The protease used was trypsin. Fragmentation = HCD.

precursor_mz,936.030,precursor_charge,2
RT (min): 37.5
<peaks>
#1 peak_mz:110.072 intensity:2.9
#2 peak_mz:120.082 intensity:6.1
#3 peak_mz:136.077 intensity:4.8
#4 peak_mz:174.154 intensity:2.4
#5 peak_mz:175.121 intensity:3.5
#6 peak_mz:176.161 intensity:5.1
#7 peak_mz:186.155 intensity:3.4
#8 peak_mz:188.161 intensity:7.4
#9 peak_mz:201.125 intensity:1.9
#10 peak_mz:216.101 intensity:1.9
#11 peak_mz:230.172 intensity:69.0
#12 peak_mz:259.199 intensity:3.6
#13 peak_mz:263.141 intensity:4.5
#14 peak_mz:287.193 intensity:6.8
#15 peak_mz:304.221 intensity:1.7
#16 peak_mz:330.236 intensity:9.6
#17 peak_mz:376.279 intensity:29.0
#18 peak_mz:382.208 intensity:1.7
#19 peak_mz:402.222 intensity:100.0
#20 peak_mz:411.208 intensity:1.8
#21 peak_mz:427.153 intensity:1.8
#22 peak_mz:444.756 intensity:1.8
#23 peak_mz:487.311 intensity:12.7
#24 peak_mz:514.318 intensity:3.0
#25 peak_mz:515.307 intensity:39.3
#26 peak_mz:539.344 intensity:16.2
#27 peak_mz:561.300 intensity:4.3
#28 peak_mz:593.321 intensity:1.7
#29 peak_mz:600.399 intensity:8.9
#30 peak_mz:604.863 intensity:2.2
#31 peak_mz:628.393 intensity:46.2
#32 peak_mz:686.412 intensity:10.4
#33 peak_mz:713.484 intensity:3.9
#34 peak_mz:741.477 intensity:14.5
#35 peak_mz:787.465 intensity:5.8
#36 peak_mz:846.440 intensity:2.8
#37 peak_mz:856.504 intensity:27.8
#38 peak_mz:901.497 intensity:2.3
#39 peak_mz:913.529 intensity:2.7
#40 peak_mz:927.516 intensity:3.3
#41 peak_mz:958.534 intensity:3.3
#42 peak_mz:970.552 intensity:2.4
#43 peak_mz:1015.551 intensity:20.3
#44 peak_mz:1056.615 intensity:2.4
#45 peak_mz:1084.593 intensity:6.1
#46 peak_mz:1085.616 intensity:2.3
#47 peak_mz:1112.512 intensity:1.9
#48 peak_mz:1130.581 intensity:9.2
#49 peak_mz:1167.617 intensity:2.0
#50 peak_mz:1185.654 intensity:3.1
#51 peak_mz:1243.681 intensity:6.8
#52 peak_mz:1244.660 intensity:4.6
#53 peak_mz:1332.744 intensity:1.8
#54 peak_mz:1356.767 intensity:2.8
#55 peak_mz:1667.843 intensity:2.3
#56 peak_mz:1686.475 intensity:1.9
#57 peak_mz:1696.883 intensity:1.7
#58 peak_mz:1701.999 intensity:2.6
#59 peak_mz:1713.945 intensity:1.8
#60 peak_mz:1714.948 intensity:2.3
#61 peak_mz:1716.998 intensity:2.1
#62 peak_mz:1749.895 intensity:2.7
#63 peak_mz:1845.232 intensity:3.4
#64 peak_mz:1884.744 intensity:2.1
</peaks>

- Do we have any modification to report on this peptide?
  Yes. To be listed: a TMT 6/10/11-plex tag on the N-terminus and a TMT 6/10/11-plex tag on K13.

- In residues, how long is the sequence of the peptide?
  Peptide length = 13 residues.

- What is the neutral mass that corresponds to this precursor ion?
  1870.045 Da. Working: subtract the proton mass 1.00728 from the m/z, then multiply by 2.

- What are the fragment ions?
  402.222 b(2), 230.172 tag ion, 628.393 b(4), 515.307 b(3), 376.279 y(1), 856.504 b(6), 1015.551 y(7), 539.344 y(2), 741.477 b(5), 487.311 a(3), 686.412 y(3), 1130.581 y(8), 600.399 a(4), 287.193 b(1), 120.082 imm. F, 1084.593 b(9), 787.465 y(4), 136.077 imm. Y, 713.484 a(5), 259.199 a(1), 958.534 y(6), 927.516 precursor-NH3²⁺, 1185.654 b(10), 913.529 b(7), 970.552 b(8), 901.497 y(5), 216.101 NT internal

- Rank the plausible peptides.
  [+229.1629]-GDILIDGGNTFYK[+229.1629] [near certain]